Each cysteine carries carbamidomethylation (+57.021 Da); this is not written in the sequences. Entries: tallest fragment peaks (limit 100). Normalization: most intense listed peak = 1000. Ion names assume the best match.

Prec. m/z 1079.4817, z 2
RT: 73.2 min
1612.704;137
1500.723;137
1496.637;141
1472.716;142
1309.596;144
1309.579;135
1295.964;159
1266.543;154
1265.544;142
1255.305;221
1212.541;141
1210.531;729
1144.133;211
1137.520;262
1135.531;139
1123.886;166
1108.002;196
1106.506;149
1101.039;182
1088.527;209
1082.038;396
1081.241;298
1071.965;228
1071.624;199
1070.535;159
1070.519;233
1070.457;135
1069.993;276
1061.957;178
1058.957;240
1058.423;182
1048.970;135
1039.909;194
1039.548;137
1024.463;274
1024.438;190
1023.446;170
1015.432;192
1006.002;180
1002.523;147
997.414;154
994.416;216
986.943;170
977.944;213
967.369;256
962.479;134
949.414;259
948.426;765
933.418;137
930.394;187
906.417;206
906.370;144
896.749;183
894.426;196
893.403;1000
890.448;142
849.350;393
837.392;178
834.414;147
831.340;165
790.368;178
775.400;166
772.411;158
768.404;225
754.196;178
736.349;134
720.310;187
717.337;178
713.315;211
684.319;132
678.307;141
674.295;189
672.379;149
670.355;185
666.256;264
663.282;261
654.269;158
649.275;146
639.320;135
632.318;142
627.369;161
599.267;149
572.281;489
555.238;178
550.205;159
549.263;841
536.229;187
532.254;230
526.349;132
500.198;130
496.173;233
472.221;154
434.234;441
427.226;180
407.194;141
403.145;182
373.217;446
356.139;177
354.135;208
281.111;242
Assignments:
y8: 893.40
y5: 549.26
b9: 948.43
y10: 1210.53
y4: 434.23
b8: 849.35
y9: 1024.46
b6: 663.28
y17^2: 994.42
b7: 720.31
y16^2: 930.39
y6-H2O: 717.34
b8-H2O: 831.34
internal GEVW: 472.22
b11+i: 1266.54
y11: 1309.60
b11: 1265.54
precursor-H2O^2: 1070.46
Interpretation: LGQGCFGEVWMGTWN[Deamidated]GTTR
Conf.: near certain, 99%
Chemical formula: C94H136N26O29S2
Calculated mass: 2156.9408 Da
Error: +3.7 ppm
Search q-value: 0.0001
Protein: Proto-oncogene tyrosine-protein kinase Src (SRC, P12931)
Residues: 276-294

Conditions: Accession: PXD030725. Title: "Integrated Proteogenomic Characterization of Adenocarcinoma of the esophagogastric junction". In terms of species, the sample is from Homo sapiens. Experimental condition: material: esophagogastric junction tissue. Enzymatic digestion was performed using trypsin. Instrument for these spectra: autoflex.